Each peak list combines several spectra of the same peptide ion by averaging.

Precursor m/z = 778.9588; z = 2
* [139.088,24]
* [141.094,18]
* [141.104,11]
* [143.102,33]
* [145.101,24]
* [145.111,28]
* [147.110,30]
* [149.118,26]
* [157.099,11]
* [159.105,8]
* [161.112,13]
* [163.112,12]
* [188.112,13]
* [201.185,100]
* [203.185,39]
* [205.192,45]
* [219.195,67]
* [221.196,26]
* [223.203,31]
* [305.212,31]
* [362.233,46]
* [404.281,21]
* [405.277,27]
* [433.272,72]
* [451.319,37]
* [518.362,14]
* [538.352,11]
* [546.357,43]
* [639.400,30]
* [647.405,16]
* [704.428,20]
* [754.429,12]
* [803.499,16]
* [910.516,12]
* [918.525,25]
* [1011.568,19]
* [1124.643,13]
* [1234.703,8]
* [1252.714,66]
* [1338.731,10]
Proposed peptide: (+304.21)-GAITGVDTSK(+304.21) 99%
Formula: C53[13C]14H117N17[15N]2O22 | Share of listed intensity explained: 40% | Protein match: Uncharacterized lipoprotein YdcL (ydcL, P64451) | Position in protein: 124-133 | Residues whose order the peaks leave open: none
Peak annotations: {"intact tag": 305.212, "b1": 362.233, "a2": 405.277, "b2": 433.272, "y1": 451.319, "a3": 518.362, "y2": 538.352, "b3": 546.357, "y3": 639.400, "b4": 647.405, "b5": 704.428, "y4": 754.429, "b6": 803.499, "y6": 910.516, "b7": 918.525, "y7": 1011.568, "y8": 1124.643}

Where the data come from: This one is from Escherichia coli. Fragmentation mode: HCD.